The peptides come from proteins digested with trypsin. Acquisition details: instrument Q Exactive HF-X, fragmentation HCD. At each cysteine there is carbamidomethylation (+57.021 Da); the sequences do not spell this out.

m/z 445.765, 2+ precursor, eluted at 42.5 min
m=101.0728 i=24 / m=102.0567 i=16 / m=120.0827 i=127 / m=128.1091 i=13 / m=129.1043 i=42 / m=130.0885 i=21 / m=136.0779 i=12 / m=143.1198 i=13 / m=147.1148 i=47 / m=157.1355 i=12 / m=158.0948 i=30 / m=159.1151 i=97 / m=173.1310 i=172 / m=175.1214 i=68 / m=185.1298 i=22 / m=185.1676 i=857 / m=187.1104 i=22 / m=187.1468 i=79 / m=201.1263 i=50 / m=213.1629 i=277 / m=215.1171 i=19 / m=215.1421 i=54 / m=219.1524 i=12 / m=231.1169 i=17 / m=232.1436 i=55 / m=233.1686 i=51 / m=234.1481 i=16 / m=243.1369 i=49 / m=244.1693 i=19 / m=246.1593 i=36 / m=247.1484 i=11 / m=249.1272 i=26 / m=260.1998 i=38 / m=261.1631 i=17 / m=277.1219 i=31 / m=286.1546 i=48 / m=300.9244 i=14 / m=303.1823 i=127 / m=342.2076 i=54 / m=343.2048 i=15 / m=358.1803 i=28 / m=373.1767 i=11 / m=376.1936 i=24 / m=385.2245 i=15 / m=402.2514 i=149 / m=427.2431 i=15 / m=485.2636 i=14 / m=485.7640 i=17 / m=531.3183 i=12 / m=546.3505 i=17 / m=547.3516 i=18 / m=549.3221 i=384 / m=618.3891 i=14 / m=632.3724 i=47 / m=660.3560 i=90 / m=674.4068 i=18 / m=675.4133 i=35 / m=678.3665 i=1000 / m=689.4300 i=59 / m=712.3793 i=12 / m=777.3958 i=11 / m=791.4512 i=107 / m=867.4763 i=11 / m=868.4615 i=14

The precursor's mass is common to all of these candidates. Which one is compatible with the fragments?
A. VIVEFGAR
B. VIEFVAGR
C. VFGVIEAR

B. Match counts for b and y ions: 6 for A, 9 for B and 4 for C.

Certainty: 0.99
Fragment assignments: 175.1214: y1, 232.1436: y2, 303.1823: y3, 402.2514: y4, 549.3221: y5, 678.3665: y6, 791.4512: y7, 213.1629: b2, 342.2076: b3, 158.0948: y1-NH3, 215.1171: y2-NH3, 286.1546: y3-NH3, 385.2245: y4-NH3, 660.3560: y6-H2O, 185.1676: a2, 215.1421: int(IE-CO), 219.1524: int(FV-CO), 243.1369: int(IE), 247.1484: int(FV), 249.1272: int(EF-CO), 277.1219: int(EF), 358.1803: int(EFV-H2O), 376.1936: int(EFV), 102.0567: imm E, 120.0827: imm F